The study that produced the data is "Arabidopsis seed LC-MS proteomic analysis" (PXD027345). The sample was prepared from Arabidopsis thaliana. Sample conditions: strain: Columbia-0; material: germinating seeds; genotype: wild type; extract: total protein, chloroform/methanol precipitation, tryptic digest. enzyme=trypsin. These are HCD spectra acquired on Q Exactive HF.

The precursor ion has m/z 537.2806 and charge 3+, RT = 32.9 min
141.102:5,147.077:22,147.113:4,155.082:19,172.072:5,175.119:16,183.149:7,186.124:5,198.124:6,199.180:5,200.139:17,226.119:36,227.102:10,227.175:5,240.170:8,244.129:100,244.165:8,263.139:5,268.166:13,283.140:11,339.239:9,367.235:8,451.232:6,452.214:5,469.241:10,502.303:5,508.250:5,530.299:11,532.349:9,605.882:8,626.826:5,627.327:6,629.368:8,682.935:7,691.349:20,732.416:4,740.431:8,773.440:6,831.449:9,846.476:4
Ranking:
  GPIVYVTEGPQPQPQ, near certain
Error: +3.2 ppm
Share of listed intensity explained: 62%
Cleavages seen: 8 of 14
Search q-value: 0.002
Protein match: Vicilin-like seed storage protein At2g28490 (At2g28490, Q9SK09)
Location: 247-261
Species: Arabidopsis thaliana
Peak assignments: 147.08 is y1 | 155.08 is b2 | 226.12 is y2-18 | 227.10 is y2-17 | 240.17 is a3 | 244.13 is y2 | 263.14 is internal-VY | 268.17 is b3 | 283.14 is internal-GPQ | 339.24 is a4 | 367.24 is b4 | 451.23 is y4-18 | 452.21 is y4-17 | 469.24 is y4 | 502.30 is a5 | 530.30 is b5 | 629.37 is b6